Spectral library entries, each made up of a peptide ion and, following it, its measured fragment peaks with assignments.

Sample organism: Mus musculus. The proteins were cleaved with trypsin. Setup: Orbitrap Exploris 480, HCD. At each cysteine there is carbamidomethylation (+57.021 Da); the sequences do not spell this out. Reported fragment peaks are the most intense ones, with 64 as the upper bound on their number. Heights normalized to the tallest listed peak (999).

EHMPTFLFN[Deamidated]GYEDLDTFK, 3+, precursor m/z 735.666
m_z=110.07 rel=36 ion=imm(H)
m_z=110.90 rel=50
m_z=120.08 rel=751 ion=imm(F)
m_z=127.09 rel=26
m_z=129.10 rel=24 ion=y1-H2O
m_z=136.08 rel=210 ion=imm(Y)
m_z=141.10 rel=43
m_z=147.11 rel=31 ion=y1
m_z=159.09 rel=28
m_z=169.10 rel=39
m_z=175.12 rel=50
m_z=186.12 rel=462
m_z=214.12 rel=321
m_z=233.17 rel=85
m_z=249.10 rel=23 ion=b2-H2O
m_z=261.16 rel=69
m_z=267.11 rel=60 ion=b2
m_z=316.17 rel=26
m_z=320.12 rel=23 ion=internal-FN[Deamidated]G
m_z=361.19 rel=358
m_z=395.23 rel=42 ion=y3
m_z=398.15 rel=144 ion=b3
m_z=437.18 rel=23
m_z=474.27 rel=96
m_z=510.26 rel=42 ion=y4
m_z=515.74 rel=32 ion=y8++
m_z=569.38 rel=680
m_z=578.24 rel=43 ion=b5-H2O
m_z=596.25 rel=36 ion=b5
m_z=623.34 rel=66 ion=y5
m_z=675.30 rel=77 ion=y11++
m_z=696.90 rel=30
m_z=715.32 rel=27
m_z=725.30 rel=81
m_z=726.32 rel=33
m_z=738.37 rel=136 ion=y6
m_z=743.32 rel=231 ion=b6
m_z=747.43 rel=69
m_z=782.94 rel=123
m_z=811.46 rel=884
m_z=828.40 rel=40
m_z=838.40 rel=45 ion=b7-H2O
m_z=849.41 rel=26 ion=y7-H2O
m_z=856.40 rel=243 ion=b7
m_z=859.47 rel=24
m_z=867.41 rel=181 ion=y7
m_z=868.00 rel=999
m_z=910.57 rel=60
m_z=924.54 rel=591
m_z=996.51 rel=31
m_z=998.07 rel=990
m_z=1003.47 rel=45 ion=b8
m_z=1030.47 rel=94 ion=y8
m_z=1052.60 rel=54
m_z=1053.54 rel=159
m_z=1085.57 rel=25
m_z=1087.50 rel=81 ion=y9
m_z=1122.66 rel=55
m_z=1166.62 rel=171
m_z=1184.51 rel=24 ion=y10-H2O
m_z=1202.52 rel=291 ion=y10
m_z=1279.70 rel=104
m_z=1349.59 rel=92 ion=y11
m_z=1426.77 rel=212
Posterior probability: 99%